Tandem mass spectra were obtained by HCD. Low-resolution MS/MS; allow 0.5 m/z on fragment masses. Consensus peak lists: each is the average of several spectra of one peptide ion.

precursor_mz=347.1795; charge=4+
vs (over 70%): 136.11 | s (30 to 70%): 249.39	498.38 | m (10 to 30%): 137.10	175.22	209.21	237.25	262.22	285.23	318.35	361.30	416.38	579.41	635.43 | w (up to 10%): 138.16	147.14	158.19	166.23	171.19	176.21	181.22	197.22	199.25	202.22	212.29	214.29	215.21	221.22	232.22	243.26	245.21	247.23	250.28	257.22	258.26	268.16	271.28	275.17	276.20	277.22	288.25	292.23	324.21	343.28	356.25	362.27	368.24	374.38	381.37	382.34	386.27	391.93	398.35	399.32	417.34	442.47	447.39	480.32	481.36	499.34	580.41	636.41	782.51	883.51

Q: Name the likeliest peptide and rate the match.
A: {"YIEPTFHHVSR": "99%"}

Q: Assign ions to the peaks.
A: 136.11 [immonium Y], 158.19 [y1-NH3], 175.22 [y1], 181.22 [y3++], 245.21 [y2-NH3], 249.39 [a2 or y4++], 262.22 [y2], 277.22 [b2], 318.35 [y5++], 343.28 [y3-H2O], 361.30 [y3], 362.27 [y3 M+1], 391.93 [y6++], 442.47 [y7++], 480.32 [y4-H2O], 481.36 [y4-NH3], 498.38 [y4], 499.34 [y4 M+1], 635.43 [y5], 636.41 [y5 M+1], 782.51 [y6], 883.51 [y7]

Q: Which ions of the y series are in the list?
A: y1, y2, y3, y4, y5, y6 and y7.

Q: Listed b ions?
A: b2.